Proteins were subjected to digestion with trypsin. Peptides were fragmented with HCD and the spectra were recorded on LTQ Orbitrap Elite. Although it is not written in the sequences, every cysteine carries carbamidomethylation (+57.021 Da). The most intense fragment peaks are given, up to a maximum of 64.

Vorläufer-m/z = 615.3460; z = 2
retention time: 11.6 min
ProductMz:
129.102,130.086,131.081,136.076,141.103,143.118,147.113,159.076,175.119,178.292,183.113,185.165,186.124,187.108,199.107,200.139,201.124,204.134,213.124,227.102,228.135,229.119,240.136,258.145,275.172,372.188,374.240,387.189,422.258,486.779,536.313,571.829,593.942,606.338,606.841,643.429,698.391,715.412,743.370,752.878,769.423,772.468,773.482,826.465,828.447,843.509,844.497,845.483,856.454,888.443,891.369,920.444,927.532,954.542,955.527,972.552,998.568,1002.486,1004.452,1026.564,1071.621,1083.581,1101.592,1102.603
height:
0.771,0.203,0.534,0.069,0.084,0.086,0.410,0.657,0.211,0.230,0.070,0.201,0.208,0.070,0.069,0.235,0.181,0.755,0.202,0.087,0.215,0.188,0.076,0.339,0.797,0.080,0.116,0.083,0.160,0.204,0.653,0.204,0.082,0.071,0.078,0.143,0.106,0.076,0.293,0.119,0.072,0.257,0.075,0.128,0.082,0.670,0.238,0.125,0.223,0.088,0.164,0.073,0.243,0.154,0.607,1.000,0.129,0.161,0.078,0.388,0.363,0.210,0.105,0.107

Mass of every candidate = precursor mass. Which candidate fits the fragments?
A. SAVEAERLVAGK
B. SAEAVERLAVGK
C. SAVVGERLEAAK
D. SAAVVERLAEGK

A - SAVEAERLVAGK. Matched b and y ions: 22 for A, 14 for B, 9 for C and 9 for D.

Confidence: confident
Peak labels: y1-H2O 129.102; y1-NH3 130.086; a2 131.081; y1 147.113; b2 159.076; y2-H2O 186.124; y2-NH3 187.108; internal VE-CO 201.124; y2 204.134; internal VAG 228.135; internal VE 229.119; b3-H2O 240.136; b3 258.145; y3 275.172; b7 2+ 372.188; y4 374.240; b4 387.189; y8 2+ 422.258; y9 2+ 486.779; y10 2+ 536.313; y11 2+ 571.829; precursor-H2O 2+ 606.338; precursor-NH3 2+ 606.841; y6 643.429; b7 743.370; y7 772.468; y8 843.509; b8 856.454; a9 927.532; y9-H2O 954.542; b9 955.527; y9 972.552; a10 998.568; b10 1026.564; y10 1071.621; b11 1083.581